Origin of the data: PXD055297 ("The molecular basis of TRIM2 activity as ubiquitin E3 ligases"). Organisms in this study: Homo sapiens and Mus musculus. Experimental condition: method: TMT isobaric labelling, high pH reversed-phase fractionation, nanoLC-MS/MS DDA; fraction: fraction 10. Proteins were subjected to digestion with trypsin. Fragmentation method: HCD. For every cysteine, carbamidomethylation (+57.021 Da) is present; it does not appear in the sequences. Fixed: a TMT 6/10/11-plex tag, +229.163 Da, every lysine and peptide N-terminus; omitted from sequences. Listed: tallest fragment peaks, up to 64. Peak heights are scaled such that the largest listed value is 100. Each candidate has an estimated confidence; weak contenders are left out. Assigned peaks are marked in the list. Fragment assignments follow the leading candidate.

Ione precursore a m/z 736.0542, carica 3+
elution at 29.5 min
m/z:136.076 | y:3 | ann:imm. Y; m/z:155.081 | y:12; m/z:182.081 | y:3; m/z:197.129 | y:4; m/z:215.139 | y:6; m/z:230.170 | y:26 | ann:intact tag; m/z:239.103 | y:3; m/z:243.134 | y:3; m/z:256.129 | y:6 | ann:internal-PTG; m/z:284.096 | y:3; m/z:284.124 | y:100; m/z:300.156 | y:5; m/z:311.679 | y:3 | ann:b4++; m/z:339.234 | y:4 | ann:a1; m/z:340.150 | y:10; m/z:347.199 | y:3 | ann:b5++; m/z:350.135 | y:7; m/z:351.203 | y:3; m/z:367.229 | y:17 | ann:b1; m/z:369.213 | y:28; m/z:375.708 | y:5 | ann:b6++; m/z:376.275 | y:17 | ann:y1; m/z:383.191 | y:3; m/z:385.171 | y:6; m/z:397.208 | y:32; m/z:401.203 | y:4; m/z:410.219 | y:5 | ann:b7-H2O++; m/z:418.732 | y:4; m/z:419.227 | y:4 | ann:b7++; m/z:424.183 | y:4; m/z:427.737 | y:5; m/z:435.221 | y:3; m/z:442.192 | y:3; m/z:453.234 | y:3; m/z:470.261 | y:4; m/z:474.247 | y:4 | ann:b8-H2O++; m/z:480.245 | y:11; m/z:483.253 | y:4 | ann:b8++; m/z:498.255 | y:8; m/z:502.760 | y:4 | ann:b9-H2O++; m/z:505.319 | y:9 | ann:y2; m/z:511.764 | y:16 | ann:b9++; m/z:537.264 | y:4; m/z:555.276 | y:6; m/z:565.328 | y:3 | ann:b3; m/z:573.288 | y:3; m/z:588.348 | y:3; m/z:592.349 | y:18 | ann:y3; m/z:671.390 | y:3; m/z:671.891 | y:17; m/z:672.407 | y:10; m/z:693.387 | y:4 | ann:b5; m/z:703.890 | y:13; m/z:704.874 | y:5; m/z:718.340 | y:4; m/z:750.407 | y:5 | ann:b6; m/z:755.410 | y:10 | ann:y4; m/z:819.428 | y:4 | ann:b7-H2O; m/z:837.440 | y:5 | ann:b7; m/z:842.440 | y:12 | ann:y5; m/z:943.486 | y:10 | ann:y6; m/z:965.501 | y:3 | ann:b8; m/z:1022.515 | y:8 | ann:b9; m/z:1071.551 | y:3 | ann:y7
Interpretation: HPTGAGSQGLQTSYSEK
Probability correct: 0.99
Modifications: only the fixed ones
Monoisotopic mass: 2205.1432 Da
Precursor mass error: -1.1 ppm
Intensity explained: 38%
Backbone bonds with an ion: 15 of 16
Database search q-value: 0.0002
From protein: Receptor for retinol uptake STRA6 (Stra6, A0A0R4J115)
Protein positions: 233-249
Stretches of unproven order: P2-T3